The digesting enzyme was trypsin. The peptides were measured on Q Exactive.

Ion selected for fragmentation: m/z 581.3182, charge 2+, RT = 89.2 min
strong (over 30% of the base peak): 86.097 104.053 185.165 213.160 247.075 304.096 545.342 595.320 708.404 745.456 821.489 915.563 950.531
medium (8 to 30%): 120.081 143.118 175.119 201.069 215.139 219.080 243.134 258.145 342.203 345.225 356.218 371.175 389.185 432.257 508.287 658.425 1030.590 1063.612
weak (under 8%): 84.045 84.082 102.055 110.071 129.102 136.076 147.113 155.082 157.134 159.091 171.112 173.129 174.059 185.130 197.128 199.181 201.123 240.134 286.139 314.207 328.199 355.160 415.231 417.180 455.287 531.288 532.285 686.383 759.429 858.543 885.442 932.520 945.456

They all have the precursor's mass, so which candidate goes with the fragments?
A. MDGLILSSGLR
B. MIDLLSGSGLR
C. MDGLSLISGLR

It's C: MDGLSLISGLR.

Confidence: 0.99
What each peak is:
- imm L/I, 86.097
- imm M, 104.053
- GL-CO internal, 143.118
- GL internal, 171.112
- LS-CO internal, 173.129
- y1, 175.119
- LS internal, 201.123
- a2, 219.080
- GLS-H2O internal, 240.134
- b2, 247.075
- GLS internal, 258.145
- DGL internal, 286.139
- b3, 304.096
- LSL internal, 314.207
- y3-NH3, 328.199
- y3, 345.225
- a4, 389.185
- y4-NH3, 415.231
- b4, 417.180
- y4, 432.257
- y5, 545.342
- y6, 658.425
- y7, 745.456
- y8, 858.543
- y9, 915.563
- y10, 1030.590